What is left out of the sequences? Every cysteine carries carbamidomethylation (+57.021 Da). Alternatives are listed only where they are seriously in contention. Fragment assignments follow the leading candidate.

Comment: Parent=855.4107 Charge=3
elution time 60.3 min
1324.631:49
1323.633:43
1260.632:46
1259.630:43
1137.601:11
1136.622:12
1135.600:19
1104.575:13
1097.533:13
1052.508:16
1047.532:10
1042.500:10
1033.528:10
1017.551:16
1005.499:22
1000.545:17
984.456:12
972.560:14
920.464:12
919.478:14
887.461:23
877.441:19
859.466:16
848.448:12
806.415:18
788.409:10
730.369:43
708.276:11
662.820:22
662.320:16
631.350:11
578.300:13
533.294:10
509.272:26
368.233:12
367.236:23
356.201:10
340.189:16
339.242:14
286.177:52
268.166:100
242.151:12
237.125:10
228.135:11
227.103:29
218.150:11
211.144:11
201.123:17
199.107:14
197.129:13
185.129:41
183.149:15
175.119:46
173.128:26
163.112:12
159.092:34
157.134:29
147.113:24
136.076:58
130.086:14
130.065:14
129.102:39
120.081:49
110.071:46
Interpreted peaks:
175.119: y1 +R
730.369: y6
877.441: y7 +F
1005.499: y8 +Q
1104.575: y9 +V
1097.533: y18²⁺
806.415: b7
788.409: b7-H2O
110.071: H immonium
120.081: F immonium
136.076: Y immonium
Interpretation: ELQHLGQPCSYFVQFPQAMQR
Confidence in the match: highly likely
Modified residues: only the fixed ones; Formula: C114H170N32O32S2; Calculated mass: 2563.2100 Da; Mass error: +0.1 ppm; Explained intensity: 23%; Cleavages seen: 7 of 20; Source protein: Kynurenine--oxoglutarate transaminase 1 (KYAT1, A0A5F9CE90); Protein positions: 534-554; Organism: Oryctolagus cuniculus; Neutral mass: 2563.210 Da; Stretches of unproven order: E1-Q3, H4-Q7, P8-F12, P16-Q20

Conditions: The sample derives from Oryctolagus cuniculus. Sample details: material: brain-derived extracellular vesicles. Peptides were produced with trypsin as the protease. The peptides were measured on Orbitrap Exploris 240.